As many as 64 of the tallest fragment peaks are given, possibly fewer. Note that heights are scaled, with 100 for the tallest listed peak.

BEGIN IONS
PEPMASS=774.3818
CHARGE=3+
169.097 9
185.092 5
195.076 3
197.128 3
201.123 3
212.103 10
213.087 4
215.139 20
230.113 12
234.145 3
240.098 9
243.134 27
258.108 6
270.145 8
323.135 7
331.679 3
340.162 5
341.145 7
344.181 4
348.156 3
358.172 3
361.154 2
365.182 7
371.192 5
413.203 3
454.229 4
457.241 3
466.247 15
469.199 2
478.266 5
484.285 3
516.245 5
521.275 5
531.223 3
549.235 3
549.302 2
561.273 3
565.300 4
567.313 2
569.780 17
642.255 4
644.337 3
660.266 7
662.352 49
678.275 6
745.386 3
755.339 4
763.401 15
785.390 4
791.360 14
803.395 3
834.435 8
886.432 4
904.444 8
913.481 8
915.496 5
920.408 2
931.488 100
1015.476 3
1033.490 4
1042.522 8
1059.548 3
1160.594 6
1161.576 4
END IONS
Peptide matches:
* IETSC[Carbamidomethyl]SLLEQTQPATPSLW[Dioxidation]K - 90%
Mods: carbamidomethylation on C5 and dioxidation on W19; Theoretical neutral mass: 2320.1257 Da; Precursor mass error: -0.9 ppm; Intensity explained: 84%; Bond coverage: 15 of 19; Source protein: Nibrin (NBN, O60934); Location: 483-502; Residues the ladder does not order: I1-E2, S4-S6, W19-K20
Labelled peaks:
* 169.097 = internal PA
* 185.092 = internal PS
* 201.123 = internal SL
* 212.103 = internal QT-H2O
* 215.139 = a2
* 230.113 = internal QT
* 240.098 = internal EQ-H2O
* 243.134 = b2
* 258.108 = internal EQ
* 270.145 = internal PAT
* 331.679 = y5^2
* 340.162 = internal QTQ-H2O
* 344.181 = b3
* 348.156 = y2-NH3
* 358.172 = internal QTQ
* 361.154 = internal C[Carbamidomethyl]SL
* 365.182 = y2
* 371.192 = internal LEQ
* 413.203 = b4-H2O
* 454.229 = internal PATPS
* 457.241 = y8-H2O^2
* 466.247 = y8^2
* 478.266 = y3
* 516.245 = internal PSLW[Dioxidation]
* 521.275 = y9-H2O^2
* 565.300 = y4
* 567.313 = internal PATPSL
* 644.337 = y5-H2O
* 660.266 = b6-H2O
* 662.352 = y5
* 678.275 = b6
* 745.386 = y6-H2O
* 763.401 = y6
* 791.360 = b7
* 834.435 = y7
* 886.432 = b8-H2O
* 904.444 = b8
* 913.481 = y8-H2O
* 931.488 = y8
* 1015.476 = b9-H2O
* 1033.490 = b9
* 1042.522 = y9-NH3
* 1059.548 = y9
* 1160.594 = y10

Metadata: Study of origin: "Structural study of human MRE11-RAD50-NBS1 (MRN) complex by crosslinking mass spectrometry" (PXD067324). The sample was sourced from Homo sapiens. Sample details: material: purified recombinant MRN complex with ATM and DNA; strain: Expi293F (expression host); treatment: BS3 crosslinking with 80 bp dsDNA, ATP and ATM; extract: in-gel trypsin digest. The protease here was trypsin. Data were collected on Orbitrap Exploris 480. Fragments with a clear isotope pattern were recalculated as singly charged ions.